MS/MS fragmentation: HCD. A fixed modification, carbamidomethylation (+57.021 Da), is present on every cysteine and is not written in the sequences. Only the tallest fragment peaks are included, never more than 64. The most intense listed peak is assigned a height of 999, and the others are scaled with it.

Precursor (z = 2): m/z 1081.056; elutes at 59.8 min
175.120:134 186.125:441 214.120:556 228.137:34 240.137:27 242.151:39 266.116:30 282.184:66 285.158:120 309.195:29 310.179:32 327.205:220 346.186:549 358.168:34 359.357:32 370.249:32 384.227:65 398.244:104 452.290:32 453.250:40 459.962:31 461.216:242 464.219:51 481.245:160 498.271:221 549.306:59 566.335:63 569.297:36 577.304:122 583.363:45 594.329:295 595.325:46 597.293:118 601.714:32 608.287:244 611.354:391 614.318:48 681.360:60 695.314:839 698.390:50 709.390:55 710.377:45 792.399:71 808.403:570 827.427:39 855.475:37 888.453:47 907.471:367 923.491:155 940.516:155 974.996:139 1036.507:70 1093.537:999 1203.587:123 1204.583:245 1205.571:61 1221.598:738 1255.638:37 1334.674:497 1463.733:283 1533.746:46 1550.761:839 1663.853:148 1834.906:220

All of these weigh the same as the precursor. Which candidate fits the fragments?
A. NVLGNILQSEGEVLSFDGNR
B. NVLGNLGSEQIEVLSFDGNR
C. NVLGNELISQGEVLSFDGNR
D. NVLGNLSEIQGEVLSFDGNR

D fits best. For the b and y ions, the match counts are 17 for A, 16 for B, 17 for C and 23 for D.

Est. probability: 99%
Marked peaks:
175.120	y1
346.186	y3
461.216	y4
608.287	y5
695.314	y6
808.403	y7
907.471	y8
1036.507	y9
1093.537	y10
1221.598	y11
1334.674	y12
1463.733	y13
1550.761	y14
1663.853	y15
1834.906	y17
214.120	b2
327.205	b3
384.227	b4
498.271	b5
611.354	b6
698.390	b7
827.427	b8
940.516	b9
1203.587	y11-18
1533.746	y14-17
309.195	b3-18
310.179	b3-17
481.245	b5-17
594.329	b6-17
681.360	b7-17
923.491	b9-17
186.125	a2
583.363	a6
228.137	int NL
242.151	int IQ
285.158	int LGN
398.244	int LGNL